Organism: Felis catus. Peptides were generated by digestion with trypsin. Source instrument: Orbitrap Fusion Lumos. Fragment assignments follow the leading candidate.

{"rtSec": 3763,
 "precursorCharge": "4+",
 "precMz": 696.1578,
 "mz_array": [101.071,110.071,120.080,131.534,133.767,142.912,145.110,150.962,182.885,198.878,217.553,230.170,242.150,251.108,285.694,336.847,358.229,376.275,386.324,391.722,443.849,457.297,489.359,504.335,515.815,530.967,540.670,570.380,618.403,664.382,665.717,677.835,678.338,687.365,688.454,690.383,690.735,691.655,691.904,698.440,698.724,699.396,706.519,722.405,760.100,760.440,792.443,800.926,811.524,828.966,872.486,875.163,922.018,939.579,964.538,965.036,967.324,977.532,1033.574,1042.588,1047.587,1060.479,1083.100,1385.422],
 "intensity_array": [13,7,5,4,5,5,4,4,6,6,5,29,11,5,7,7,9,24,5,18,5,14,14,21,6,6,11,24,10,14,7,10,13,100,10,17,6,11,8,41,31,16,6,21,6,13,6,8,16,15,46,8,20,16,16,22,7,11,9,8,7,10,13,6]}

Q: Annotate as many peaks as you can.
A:
m/z 376.275: y(1)
m/z 504.335: y(2)
m/z 688.454: y(4)
m/z 1033.574: y(7)
m/z 760.440: y(9)++
m/z 828.966: y(10)++
m/z 872.486: y(11)++
m/z 922.018: y(12)++
m/z 1042.588: y(14)++
m/z 358.229: b(1)
m/z 457.297: b(2)
m/z 570.380: b(3)
m/z 698.440: b(4)
m/z 811.524: b(5)
m/z 939.579: b(6)
m/z 540.670: b(10)+++
m/z 1047.587: b(14)++
m/z 698.724: b(14)+++
m/z 1083.100: b(15)++
m/z 722.405: b(15)+++
m/z 760.100: b(16)+++
m/z 977.532: y(13)-NH3++
m/z 691.655: p-H2O++++
m/z 691.904: p-NH3++++
m/z 242.150: LQ internal
m/z 101.071: imm(Q)
m/z 110.071: imm(H)
m/z 230.170: whole tag

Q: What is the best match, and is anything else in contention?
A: [TMT6plex]-QVLQLQVSHK[TMT6plex]ESEEALQK[TMT6plex]
Estimated probability: 99%

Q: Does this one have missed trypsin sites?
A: The missed-cleavage count is 1, with no cut after K10.

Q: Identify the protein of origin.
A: Ribosome receptor lysine/proline rich domain-containing protein (RRBP1, A0ABI7VW53), residues 942 to 959.